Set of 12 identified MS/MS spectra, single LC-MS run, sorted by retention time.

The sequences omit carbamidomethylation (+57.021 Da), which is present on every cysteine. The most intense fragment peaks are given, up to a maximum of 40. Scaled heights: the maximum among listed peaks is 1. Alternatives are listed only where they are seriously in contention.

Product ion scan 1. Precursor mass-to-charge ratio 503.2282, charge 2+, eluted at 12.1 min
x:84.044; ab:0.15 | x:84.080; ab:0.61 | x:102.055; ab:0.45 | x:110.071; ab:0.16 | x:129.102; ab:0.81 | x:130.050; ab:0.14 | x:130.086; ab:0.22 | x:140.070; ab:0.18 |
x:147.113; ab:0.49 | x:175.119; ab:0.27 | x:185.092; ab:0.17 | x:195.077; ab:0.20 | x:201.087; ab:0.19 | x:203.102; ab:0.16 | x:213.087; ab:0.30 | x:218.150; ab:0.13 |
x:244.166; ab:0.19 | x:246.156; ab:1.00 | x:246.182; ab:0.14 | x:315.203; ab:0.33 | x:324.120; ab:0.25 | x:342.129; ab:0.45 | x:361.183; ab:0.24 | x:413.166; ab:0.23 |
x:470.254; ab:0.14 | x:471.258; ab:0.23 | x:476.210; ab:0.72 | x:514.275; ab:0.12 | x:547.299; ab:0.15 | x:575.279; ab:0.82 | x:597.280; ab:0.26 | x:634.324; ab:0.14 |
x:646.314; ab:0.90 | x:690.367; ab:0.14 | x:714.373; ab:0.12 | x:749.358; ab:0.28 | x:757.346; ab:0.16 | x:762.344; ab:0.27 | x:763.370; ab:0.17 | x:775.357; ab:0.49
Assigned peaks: 175.119 = y(1) +R | 246.156 = y(2) +A | 361.183 = y(3) +D | 476.210 = y(4) +D | 575.279 = y(5) +V | 646.314 = y(6) +A | 775.357 = y(7) +E | 757.346 = y(7)-H2O | 213.087 = b(2)-H2O | 342.129 = b(3)-H2O | 413.166 = b(4)-H2O | 102.055 = a(1) | 203.102 = a(2) | 201.087 = internal EA | 84.044 = imm. E-H2O
Top candidate: ETEAVDDAR
Confidence: 99%
Intensity explained: 52%; Organism: Toxoplasma gondii; Residues whose order the peaks leave open: E1-T2

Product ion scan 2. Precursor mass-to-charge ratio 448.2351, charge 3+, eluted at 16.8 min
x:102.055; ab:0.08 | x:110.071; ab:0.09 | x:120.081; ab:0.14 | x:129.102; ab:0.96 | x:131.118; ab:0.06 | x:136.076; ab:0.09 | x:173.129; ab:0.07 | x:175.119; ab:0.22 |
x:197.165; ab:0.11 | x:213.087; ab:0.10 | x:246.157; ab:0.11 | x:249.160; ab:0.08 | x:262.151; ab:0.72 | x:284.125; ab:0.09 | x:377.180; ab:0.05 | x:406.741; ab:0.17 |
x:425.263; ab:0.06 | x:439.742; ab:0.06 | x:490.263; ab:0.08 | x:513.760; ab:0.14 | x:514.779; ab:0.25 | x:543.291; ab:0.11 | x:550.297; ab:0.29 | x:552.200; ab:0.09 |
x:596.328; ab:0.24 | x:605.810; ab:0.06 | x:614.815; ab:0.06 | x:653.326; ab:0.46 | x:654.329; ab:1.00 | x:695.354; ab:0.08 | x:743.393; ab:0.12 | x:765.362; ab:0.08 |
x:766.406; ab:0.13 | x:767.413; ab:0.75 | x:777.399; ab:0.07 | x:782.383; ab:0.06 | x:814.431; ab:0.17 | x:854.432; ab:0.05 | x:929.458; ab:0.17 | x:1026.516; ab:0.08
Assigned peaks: 175.119 = y(1) +R | 425.263 = y(3) +HL | 596.328 = y(5) +GN | 743.393 = y(6) +F | 814.431 = y(7) +A | 929.458 = y(8) +D | 1026.516 = y(9) +P | 513.760 = y(9)++ | 110.071 = imm. H | 120.081 = imm. F
Top candidate: TSKPDAFGNHLR
Confidence: 99%
Intensity explained: 18%; Organism: Toxoplasma gondii; Residues whose order the peaks leave open: T1-K3, G8-N9, H10-L11

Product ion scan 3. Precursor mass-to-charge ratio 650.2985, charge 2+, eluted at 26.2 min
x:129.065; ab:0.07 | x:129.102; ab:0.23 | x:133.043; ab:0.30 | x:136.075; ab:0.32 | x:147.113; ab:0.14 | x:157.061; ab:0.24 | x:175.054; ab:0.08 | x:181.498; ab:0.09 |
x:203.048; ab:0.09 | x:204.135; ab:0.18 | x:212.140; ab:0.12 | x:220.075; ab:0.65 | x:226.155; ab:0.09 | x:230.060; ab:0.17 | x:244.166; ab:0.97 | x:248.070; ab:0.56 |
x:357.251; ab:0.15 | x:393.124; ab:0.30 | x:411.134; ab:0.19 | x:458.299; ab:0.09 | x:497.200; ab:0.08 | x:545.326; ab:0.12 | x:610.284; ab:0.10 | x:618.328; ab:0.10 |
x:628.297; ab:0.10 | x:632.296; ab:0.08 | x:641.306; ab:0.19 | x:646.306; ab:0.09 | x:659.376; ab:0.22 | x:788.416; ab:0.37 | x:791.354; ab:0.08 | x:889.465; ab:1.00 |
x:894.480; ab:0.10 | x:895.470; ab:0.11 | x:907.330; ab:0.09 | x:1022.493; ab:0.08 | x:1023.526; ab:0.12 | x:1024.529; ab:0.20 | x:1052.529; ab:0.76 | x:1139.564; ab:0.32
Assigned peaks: 147.113 = y(1) +K | 244.166 = y(2) +P | 357.251 = y(3) +L | 458.299 = y(4) +T | 545.326 = y(5) +S | 659.376 = y(6) +N | 788.416 = y(7) +E | 889.465 = y(8) +T | 1052.529 = y(9) +Y | 1139.564 = y(10) +S | 248.070 = b(2) +CS | 411.134 = b(3) +Y | 129.102 = y(1)-H2O | 226.155 = y(2)-H2O | 230.060 = b(2)-H2O | 393.124 = b(3)-H2O | 133.043 = a(1) | 220.075 = a(2) | 136.075 = imm. Y
Top candidate: CSYTENSTLPK
Confidence: 99%
Intensity explained: 74%; Organism: Toxoplasma gondii; Residues whose order the peaks leave open: none

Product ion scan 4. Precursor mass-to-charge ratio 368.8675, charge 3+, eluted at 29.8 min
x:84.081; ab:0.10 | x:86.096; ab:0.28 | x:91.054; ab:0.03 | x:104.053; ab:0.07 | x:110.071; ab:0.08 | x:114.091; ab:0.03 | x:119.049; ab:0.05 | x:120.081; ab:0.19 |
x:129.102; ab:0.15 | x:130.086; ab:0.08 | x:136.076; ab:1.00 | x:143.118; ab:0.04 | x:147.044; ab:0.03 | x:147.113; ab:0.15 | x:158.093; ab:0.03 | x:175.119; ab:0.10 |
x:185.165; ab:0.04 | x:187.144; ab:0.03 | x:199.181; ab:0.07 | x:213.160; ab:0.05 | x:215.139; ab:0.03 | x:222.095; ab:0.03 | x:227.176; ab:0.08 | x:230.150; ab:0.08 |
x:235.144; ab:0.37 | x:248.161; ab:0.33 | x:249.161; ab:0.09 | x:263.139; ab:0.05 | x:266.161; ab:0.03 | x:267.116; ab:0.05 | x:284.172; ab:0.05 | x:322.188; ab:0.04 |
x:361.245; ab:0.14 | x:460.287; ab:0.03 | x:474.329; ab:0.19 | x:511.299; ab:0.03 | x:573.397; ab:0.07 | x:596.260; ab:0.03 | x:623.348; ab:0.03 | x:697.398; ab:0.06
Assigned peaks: 147.113 = y(1) +K | 284.172 = y(2) +H | 511.299 = y(4) +VQ | 697.398 = y(6) +SV | 129.102 = y(1)-H2O | 130.086 = y(1)-NH3 | 266.161 = y(2)-H2O | 267.116 = a(2) | 84.081 = imm. K-NH3 | 86.096 = imm. L/I | 104.053 = imm. M | 110.071 = imm. H | 136.076 = imm. Y
Top candidate: MYISVVQHK
Confidence: 99%
Intensity explained: 48%; Organism: Toxoplasma gondii; Residues whose order the peaks leave open: M1-I3, S4-V5, V6-Q7

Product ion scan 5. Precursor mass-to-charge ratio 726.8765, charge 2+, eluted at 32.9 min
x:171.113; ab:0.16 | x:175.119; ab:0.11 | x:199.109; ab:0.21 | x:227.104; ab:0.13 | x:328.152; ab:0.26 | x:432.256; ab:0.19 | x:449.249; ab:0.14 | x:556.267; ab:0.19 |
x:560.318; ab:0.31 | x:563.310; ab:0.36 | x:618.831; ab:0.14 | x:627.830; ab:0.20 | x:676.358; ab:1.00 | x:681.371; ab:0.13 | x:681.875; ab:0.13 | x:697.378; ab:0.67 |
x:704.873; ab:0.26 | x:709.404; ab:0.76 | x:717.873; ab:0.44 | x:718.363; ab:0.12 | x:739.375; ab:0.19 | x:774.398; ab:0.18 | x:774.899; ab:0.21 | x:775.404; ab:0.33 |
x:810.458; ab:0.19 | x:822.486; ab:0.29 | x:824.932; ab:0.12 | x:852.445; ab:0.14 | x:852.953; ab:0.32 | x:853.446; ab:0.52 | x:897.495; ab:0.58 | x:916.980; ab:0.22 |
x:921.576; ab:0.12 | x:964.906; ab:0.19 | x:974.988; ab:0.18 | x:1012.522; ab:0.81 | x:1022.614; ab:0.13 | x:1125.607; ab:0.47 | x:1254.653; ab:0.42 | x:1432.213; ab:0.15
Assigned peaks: 175.119 = y(1) +R | 432.256 = y(4) +GTV | 560.318 = y(5) +Q | 697.378 = y(6) +H | 810.458 = y(7) +I | 897.495 = y(8) +S | 449.249 = y(8)++ | 1012.522 = y(9) +D | 1125.607 = y(10) +L | 563.310 = y(10)++ | 1254.653 = y(11) +E | 627.830 = y(11)++ | 676.358 = y(12)++ +P | 199.109 = b(2) +TP | 328.152 = b(3) +E | 556.267 = b(5) +LD | 618.831 = y(11)-H2O++ | 171.113 = a(2) | 717.873 = prec-H2O++ | 718.363 = prec-NH3++ | 227.104 = internal PE
Top candidate: TPELDSIHQGTVR
Confidence: 99%
Intensity explained: 61%; Organism: Toxoplasma gondii; Residues whose order the peaks leave open: G10-V12

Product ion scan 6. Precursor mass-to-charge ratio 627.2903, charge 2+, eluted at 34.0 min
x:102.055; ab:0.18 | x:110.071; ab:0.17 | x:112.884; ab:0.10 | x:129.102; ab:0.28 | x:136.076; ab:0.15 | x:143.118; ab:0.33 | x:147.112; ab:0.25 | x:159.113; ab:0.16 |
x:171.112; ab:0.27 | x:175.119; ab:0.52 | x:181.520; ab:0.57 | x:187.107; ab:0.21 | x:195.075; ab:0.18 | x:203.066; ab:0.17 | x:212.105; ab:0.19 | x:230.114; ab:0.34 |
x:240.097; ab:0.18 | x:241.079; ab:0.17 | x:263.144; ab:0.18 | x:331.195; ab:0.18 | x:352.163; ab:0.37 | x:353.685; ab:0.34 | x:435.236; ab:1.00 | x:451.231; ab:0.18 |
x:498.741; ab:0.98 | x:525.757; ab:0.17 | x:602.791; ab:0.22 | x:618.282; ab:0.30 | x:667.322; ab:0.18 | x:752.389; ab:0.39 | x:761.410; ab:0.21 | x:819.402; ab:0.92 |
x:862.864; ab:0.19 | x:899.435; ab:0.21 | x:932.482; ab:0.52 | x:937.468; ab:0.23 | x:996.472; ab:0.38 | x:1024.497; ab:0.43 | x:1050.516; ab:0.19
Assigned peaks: 147.112 = y(1) +K | 752.389 = y(6) | 899.435 = y(7) +M(+15.99) | 996.472 = y(8) +P | 498.741 = y(8)++ | 129.102 = y(1)-H2O | 932.482 = y(8)-CH4SO | 240.097 = b(2)-H2O | 241.079 = b(2)-NH3 | 230.114 = a(2) | 618.282 = prec-H2O++ | 102.055 = imm. E | 136.076 = imm. Y
Top candidate: QEPM(+15.99)YEEALK
Confidence: 90%
Intensity explained: 36%; Organism: Toxoplasma gondii; Residues whose order the peaks leave open: Q1-E2, Y5-L9

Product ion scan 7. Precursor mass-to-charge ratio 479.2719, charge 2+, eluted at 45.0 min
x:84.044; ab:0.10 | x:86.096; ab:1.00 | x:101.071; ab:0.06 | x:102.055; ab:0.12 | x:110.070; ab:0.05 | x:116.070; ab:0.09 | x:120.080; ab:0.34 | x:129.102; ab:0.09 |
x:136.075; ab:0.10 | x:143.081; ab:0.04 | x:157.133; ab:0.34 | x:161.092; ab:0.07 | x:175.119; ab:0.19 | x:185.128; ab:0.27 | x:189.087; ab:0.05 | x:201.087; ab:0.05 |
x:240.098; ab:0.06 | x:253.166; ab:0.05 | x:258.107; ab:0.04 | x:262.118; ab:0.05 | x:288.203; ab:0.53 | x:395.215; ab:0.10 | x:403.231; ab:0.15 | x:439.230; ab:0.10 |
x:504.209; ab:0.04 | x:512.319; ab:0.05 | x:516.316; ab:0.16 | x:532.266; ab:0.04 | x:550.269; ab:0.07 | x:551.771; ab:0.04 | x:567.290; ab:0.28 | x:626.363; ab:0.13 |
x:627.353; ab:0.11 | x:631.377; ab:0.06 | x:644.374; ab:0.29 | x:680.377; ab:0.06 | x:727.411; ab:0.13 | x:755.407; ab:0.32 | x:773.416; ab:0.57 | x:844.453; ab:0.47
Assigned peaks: 175.119 = y(1) +R | 288.203 = y(2) +L | 403.231 = y(3) +D | 516.316 = y(4) +L | 644.374 = y(5) +Q | 773.416 = y(6) +E | 844.453 = y(7) +A | 185.128 = b(2) +LA | 626.363 = y(5)-H2O | 627.353 = y(5)-NH3 | 755.407 = y(6)-H2O | 157.133 = a(2) | 201.087 = internal AE | 240.098 = internal EQ-H2O | 258.107 = internal EQ | 84.044 = imm. E-H2O | 86.096 = imm. L/I | 101.071 = imm. Q | 102.055 = imm. E
Top candidate: LAEQLDLR
Confidence: 99%
Intensity explained: 72%; Organism: Toxoplasma gondii; Residues whose order the peaks leave open: none

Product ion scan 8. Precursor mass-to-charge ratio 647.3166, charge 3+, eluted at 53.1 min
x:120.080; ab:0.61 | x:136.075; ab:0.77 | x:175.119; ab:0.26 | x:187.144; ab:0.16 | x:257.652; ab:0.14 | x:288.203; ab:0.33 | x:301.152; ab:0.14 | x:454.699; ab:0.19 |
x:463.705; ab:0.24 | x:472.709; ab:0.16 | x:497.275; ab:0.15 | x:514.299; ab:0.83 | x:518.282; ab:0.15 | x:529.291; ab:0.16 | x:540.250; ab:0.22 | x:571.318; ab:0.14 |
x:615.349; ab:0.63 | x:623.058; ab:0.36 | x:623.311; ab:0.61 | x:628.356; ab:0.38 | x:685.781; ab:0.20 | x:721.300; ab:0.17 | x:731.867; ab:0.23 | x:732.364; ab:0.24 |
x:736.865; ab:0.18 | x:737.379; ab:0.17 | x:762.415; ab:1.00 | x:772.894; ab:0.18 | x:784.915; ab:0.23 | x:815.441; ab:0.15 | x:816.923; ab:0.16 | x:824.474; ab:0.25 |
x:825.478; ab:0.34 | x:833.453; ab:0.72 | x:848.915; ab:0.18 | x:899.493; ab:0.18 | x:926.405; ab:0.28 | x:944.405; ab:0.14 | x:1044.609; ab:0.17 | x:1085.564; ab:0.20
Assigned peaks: 175.119 = y(1) +R | 288.203 = y(2) +I | 514.299 = y(4) +PE | 257.652 = y(4)++ | 615.349 = y(5) +T | 762.415 = y(6) +F | 833.453 = y(7) +A | 944.405 = b(9) | 472.709 = b(9)++ | 497.275 = y(4)-NH3 | 815.441 = y(7)-H2O | 926.405 = b(9)-H2O | 463.705 = b(9)-H2O++ | 623.311 = internal PISHST | 120.080 = imm. F | 136.075 = imm. Y
Top candidate: M(+15.99)PISHSTSSYAFTPEIR
Confidence: 90%
Intensity explained: 58%; Organism: Toxoplasma gondii; Residues whose order the peaks leave open: M1-S9, P14-E15

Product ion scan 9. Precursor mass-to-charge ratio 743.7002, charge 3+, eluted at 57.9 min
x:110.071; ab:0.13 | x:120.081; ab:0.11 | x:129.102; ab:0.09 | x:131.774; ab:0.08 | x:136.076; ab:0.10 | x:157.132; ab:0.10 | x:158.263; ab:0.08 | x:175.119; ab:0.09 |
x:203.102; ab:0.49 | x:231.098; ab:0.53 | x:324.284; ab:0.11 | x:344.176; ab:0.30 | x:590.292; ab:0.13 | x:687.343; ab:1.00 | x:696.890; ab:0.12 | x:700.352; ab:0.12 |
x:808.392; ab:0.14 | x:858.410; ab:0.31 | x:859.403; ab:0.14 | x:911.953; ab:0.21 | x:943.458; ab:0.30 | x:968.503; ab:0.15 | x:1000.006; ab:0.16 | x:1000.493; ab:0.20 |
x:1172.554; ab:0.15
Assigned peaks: 175.119 = y(1) +R | 590.292 = y(6) | 687.343 = y(7) +P | 858.410 = y(17)++ | 943.458 = y(19)++ +GL | 1000.006 = y(20)++ +L | 231.098 = b(2) +TE | 344.176 = b(3) +L | 1172.554 = y(12)-CH4SO | 203.102 = a(2) | 110.071 = imm. H
Top candidate: TELGLTLAGHSM(+15.99)SEVPGSSPSR
Confidence: 90%
Intensity explained: 67%; Organism: Toxoplasma gondii; Residues whose order the peaks leave open: T1-E2, G4-L5, T6-V15, G17-S21

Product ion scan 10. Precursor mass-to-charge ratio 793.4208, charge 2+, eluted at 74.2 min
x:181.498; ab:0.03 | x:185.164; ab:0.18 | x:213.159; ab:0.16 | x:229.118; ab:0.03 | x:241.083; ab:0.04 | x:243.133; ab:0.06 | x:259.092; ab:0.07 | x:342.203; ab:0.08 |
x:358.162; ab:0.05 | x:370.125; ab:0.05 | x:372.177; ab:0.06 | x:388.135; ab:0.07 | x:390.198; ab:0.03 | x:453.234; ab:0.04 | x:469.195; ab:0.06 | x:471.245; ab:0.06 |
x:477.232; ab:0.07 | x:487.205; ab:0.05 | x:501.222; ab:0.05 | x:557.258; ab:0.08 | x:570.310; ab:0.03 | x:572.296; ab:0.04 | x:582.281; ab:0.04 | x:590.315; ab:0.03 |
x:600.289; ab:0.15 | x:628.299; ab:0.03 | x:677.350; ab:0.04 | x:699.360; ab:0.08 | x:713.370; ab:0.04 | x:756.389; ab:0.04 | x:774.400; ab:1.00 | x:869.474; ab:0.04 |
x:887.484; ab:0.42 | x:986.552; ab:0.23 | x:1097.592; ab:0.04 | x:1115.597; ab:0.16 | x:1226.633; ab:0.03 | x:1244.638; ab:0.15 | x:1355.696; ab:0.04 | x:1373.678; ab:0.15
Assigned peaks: 390.198 = y(4) | 477.232 = y(5) +S | 590.315 = y(6) +L | 677.350 = y(7) +S | 774.400 = y(8) +P | 887.484 = y(9) +L | 986.552 = y(10) +V | 1115.597 = y(11) +E | 1244.638 = y(12) +E | 1373.678 = y(13) +E | 213.159 = b(2) +VL | 342.203 = b(3) +E | 471.245 = b(4) +E | 600.289 = b(5) +E | 699.360 = b(6) +V | 756.389 = y(8)-H2O | 869.474 = y(9)-H2O | 1097.592 = y(11)-H2O | 1226.633 = y(12)-H2O | 453.234 = b(4)-H2O | 582.281 = b(5)-H2O | 185.164 = a(2) | 572.296 = a(5) | 229.118 = internal EV | 241.083 = internal EE-H2O | 243.133 = internal LE | 259.092 = internal EE | 358.162 = internal EEV | 370.125 = internal EEE-H2O | 372.177 = internal LEE | 388.135 = internal EEE | 487.205 = internal EEEV | 501.222 = internal LEEE | 557.258 = internal PSLSGD
Top candidate: VLEEEVLPSLSGDAK
Confidence: 99%
Intensity explained: 95%; Organism: Toxoplasma gondii; Residues whose order the peaks leave open: V1-L2, G12-K15

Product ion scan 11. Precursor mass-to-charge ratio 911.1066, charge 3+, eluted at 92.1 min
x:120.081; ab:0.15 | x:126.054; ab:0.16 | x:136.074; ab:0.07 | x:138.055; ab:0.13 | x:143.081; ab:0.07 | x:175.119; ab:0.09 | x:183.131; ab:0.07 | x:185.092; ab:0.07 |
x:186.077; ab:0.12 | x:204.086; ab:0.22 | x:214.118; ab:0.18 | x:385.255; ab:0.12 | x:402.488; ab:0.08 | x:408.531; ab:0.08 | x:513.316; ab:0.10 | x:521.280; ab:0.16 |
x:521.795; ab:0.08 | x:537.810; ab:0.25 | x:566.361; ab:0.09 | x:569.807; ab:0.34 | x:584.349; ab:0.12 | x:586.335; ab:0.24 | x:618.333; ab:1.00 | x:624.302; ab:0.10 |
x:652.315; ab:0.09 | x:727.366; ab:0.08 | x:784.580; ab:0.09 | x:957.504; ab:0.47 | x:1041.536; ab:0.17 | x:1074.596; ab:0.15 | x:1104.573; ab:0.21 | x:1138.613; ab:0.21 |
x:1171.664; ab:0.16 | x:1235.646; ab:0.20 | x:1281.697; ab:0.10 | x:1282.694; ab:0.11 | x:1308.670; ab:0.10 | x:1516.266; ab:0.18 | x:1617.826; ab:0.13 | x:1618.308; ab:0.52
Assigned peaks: 175.119 = y(1) +R | 385.255 = y(3) +PL | 513.316 = y(5) +GA | 584.349 = y(6) +A | 1041.536 = y(10) | 521.280 = y(10)++ | 1138.613 = y(11) +P | 569.807 = y(11)++ | 1235.646 = y(12) +P | 618.333 = y(12)++ | 143.081 = b(2) +AA | 214.118 = b(3) +A | 727.366 = b(8) | 537.810 = y(11)-CH4SO++ | 1171.664 = y(12)-CH4SO | 586.335 = y(12)-CH4SO++ | 185.092 = internal SP | 652.315 = internal PPPM(+15.99)NV | 120.081 = imm. F
Top candidate: AAAVADDIFGSEDFSPPPM(+15.99)NVAGAPLR
Confidence: 90%
Intensity explained: 54%; Organism: Toxoplasma gondii; Residues whose order the peaks leave open: V4-I8, F9-S15, P18-V21, G23-A24, P25-L26

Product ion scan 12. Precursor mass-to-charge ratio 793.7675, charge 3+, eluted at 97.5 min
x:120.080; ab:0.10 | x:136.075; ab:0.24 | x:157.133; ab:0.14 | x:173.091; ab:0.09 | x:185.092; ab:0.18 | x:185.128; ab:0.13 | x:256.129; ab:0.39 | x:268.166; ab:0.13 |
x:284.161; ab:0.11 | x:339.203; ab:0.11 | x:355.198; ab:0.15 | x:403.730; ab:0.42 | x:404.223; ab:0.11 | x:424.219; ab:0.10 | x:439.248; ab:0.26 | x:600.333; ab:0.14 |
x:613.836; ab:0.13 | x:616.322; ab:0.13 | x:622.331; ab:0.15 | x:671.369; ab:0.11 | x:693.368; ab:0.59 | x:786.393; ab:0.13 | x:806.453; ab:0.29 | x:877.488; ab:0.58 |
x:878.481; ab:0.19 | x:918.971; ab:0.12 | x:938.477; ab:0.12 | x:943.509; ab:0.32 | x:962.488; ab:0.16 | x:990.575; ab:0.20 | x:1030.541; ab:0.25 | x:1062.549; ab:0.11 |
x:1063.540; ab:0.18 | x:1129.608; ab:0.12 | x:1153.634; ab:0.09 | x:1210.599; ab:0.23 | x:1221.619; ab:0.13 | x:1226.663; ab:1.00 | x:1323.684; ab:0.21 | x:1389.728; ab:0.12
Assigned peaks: 943.509 = y(9) | 1030.541 = y(10) +S | 1129.608 = y(11) +V | 1226.663 = y(12) +P | 613.836 = y(12)++ | 1389.728 = y(13) +Y | 622.331 = b(7) | 693.368 = b(8) +A | 806.453 = b(9) +I | 403.730 = b(9)++ | 877.488 = b(10) +A | 439.248 = b(10)++ | 990.575 = b(11) +L | 1153.634 = b(12) +Y | 157.133 = internal AI-CO | 185.092 = internal SP | 185.128 = internal AI | 284.161 = internal PVS | 136.075 = imm. Y
Top candidate: SHAAIAAAIALYPVSPETVLDAAK
Confidence: 90%
Intensity explained: 63%; Organism: Toxoplasma gondii; Residues whose order the peaks leave open: S1-A7, P16-K24

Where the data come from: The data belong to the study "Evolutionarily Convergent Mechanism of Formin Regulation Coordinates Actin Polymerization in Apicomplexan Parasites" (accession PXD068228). The material is from Toxoplasma gondii ME49. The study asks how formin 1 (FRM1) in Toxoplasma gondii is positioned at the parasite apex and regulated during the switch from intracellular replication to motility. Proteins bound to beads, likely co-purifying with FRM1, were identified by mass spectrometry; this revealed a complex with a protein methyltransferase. Experimental condition: strain: ME49; extract: in-gel tryptic digest. Digest: trypsin. Spectra from Orbitrap Eclipse.